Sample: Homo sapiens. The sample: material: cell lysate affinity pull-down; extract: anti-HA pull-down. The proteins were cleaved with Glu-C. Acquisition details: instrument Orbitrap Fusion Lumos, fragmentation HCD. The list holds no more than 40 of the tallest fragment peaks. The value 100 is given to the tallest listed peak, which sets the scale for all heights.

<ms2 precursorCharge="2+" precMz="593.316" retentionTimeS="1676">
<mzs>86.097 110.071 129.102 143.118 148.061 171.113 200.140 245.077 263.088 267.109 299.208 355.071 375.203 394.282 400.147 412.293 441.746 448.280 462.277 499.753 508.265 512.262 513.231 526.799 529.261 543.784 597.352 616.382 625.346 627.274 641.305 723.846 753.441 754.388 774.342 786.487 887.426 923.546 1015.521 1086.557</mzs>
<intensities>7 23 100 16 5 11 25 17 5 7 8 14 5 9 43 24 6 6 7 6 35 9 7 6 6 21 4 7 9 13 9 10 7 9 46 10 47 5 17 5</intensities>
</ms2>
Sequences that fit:
  VAKLFNIHED	firm
Mods: none
Elemental formula: C54H84N14O16
Share of listed intensity explained: 69%
Backbone bonds with an ion: 9 of 9
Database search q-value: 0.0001
Observed mass: 1184.617 Da
Peak identities: 86.097 = immonium L/I, 110.071 = immonium H, 143.118 = a2, 171.113 = b2, 200.140 = internal AK, 245.077 = y2-H2O, 263.088 = y2, 267.109 = internal HE, 299.208 = b3, 375.203 = internal LFN, 394.282 = b4-H2O, 400.147 = y3, 412.293 = b4, 462.277 = b8^2, 499.753 = y8-NH3^2, 508.265 = y8^2, 512.262 = internal FNIH, 513.231 = y4, 526.799 = b9^2, 543.784 = y9^2, 627.274 = y5, 774.342 = y6, 786.487 = b7, 887.426 = y7, 923.546 = b8, 1015.521 = y8, 1086.557 = y9